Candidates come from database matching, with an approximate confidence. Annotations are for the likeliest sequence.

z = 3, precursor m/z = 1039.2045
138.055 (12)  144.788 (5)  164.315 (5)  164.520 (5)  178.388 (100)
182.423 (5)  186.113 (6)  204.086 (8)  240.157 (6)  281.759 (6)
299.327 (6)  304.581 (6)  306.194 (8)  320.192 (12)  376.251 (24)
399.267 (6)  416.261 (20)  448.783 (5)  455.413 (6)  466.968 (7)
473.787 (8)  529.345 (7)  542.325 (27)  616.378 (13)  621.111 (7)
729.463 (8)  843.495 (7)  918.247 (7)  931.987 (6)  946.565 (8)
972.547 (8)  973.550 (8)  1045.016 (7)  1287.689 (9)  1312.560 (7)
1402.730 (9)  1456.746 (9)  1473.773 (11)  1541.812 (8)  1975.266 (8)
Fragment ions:
416.261 y3
529.345 y4
616.378 y5
729.463 y6
972.547 y8
1287.689 y11
376.251 b1
542.325 b3-H3PO4
946.565 b7-H3PO4
973.550 y8 13C
Sequence: (+304.21)-APS(+79.97)PPPLLTEQQANDTVENLSIQLR
Confidence: 90%
Modifications: a TMTpro tag on the N-terminus and phosphorylation on S3
Formula: C126[13C]7H221N34[15N]2O47P
Precursor error: -0.2 ppm
Intensity explained: 30%
Bond coverage: 7 of 24
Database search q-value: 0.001
From protein: Disks large homolog 5 (Dlg5, E9Q9R9)
Residues whose order the peaks leave open: P2-N14, D15-V17, E18-N19, Q23-R25

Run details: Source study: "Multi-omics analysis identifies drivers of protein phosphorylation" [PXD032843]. The sample under study is from Mus musculus. Conditions of this sample: strain: Collaborative Cross strains (mixed in multiplex); material: kidney; treatment: fasted 6 hours; extract: Fe-NTA phosphopeptide enrichment; multiplexed samples: male and female mice of 58 Collaborative Cross strains plus pooled reference. Proteins were cut into peptides with trypsin. The experiment used HCD for fragmentation.